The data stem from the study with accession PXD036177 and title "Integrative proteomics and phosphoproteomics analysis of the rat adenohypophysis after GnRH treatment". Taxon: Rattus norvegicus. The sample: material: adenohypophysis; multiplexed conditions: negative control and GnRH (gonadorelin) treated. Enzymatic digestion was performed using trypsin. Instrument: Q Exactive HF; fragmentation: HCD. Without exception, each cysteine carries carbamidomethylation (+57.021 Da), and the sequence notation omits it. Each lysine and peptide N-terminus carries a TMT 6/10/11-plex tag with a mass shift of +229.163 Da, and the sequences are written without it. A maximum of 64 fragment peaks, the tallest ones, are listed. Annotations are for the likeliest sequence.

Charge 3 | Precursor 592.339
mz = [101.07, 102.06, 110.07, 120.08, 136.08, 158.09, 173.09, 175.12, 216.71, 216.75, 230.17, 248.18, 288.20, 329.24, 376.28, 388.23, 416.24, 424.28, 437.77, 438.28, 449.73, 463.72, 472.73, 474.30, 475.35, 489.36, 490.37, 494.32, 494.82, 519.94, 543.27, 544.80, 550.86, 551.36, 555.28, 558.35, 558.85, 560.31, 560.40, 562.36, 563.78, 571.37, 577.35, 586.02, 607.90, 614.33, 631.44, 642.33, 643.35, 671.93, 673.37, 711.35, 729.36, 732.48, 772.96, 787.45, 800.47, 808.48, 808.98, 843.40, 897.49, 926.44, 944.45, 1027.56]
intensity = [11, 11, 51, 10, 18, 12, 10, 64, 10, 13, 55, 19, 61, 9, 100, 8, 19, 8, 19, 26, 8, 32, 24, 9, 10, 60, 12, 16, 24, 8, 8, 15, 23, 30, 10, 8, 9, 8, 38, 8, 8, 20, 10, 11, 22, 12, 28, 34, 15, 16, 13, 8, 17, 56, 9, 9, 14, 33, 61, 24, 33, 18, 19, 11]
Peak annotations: [(376.28, "y1"), (489.36, "y2"), (560.40, "y3"), (631.44, "y4"), (732.48, "y5"), (416.24, "b2"), (642.33, "b4"), (729.36, "b5"), (843.40, "b6"), (944.45, "b7"), (711.35, "b5-H2O"), (926.44, "b7-H2O"), (102.06, "immonium E"), (230.17, "cleaved tag")]
Putative IDs:
1. GEPESNTVTAAIK	secure, 99%
Monoisotopic mass: 1773.9878 Da | Matched intensity: 35% | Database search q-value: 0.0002 | Residues the ladder does not order: G1-E2, P3-E4